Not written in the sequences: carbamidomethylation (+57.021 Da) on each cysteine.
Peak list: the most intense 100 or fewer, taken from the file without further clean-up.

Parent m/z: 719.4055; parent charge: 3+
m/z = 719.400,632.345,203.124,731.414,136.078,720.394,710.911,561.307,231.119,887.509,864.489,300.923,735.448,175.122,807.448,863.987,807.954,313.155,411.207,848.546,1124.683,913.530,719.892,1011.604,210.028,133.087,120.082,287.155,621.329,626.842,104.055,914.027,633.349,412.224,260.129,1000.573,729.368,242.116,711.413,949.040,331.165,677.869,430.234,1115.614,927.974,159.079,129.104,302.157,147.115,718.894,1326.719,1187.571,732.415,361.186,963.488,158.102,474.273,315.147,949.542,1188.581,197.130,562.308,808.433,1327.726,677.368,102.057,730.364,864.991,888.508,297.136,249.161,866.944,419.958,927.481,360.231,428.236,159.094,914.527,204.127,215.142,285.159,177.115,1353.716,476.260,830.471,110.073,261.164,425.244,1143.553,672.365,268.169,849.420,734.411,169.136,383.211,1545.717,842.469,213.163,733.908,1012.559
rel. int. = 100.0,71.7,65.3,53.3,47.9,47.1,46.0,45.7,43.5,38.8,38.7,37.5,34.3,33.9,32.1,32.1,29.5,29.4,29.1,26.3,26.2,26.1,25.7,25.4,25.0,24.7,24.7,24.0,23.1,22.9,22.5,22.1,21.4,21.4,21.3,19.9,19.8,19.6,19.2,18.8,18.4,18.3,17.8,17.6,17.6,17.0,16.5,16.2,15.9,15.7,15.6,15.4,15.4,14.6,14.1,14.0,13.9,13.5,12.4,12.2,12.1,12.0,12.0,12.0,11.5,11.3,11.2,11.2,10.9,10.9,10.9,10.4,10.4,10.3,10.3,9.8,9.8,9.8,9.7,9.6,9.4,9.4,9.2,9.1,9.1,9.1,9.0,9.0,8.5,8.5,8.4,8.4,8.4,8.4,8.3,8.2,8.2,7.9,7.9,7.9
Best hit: TGTAVIFITHDLGVVASIADR [high]
PTMs: none
Molecular formula: C96H158N26O30
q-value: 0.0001
Protein match: ABC transporter ATP-binding protein (oppD, A0A1D2K3E4)
Location: 207-227
Species: Brochothrix thermosphacta
Measured neutral mass: 2155.195 Da
Order taken from the database: T1-G2, D11-L12, A19-D20
Interpreted peaks: 175.122 y1, 361.186 y3, 474.273 y4, 561.307 y5, 632.345 y6, 731.414 y7, 830.471 y8, 887.509 y9, 1115.614 y11, 626.842 y12++, 1353.716 y13, 677.368 y13++, 733.908 y14++, 807.448 y15++, 863.987 y16++, 913.530 y17++, 949.040 y18++, 159.079 b2, 260.129 b3, 331.165 b4, 430.234 b5, 1326.719 b13, 242.116 b3-H2O, 313.155 b4-H2O, 412.224 b5-H2O, 719.400 precursor+++, 360.231 internal-VIF, 110.073 H immonium, 120.082 F immonium, 562.308 y5 isotope, 633.349 y6 isotope, 677.869 y13++ isotope, 732.415 y7 isotope, 734.411 y14++ isotope, 807.954 y15++ isotope, 864.489 y16++ isotope, 864.991 y16++ 2nd isotope, 888.508 y9 isotope, 914.027 y17++ isotope, 914.527 y17++ 2nd isotope, 949.542 y18++ isotope, 1327.726 b13 isotope

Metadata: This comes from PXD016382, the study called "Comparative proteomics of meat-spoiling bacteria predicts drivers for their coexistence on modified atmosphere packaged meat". Sample details: material: bacterial cells; medium: meat simulation medium; time: exponential growth phase. Cleaved with trypsin. Precursors were fragmented using HCD; instrument: Q Exactive HF-X.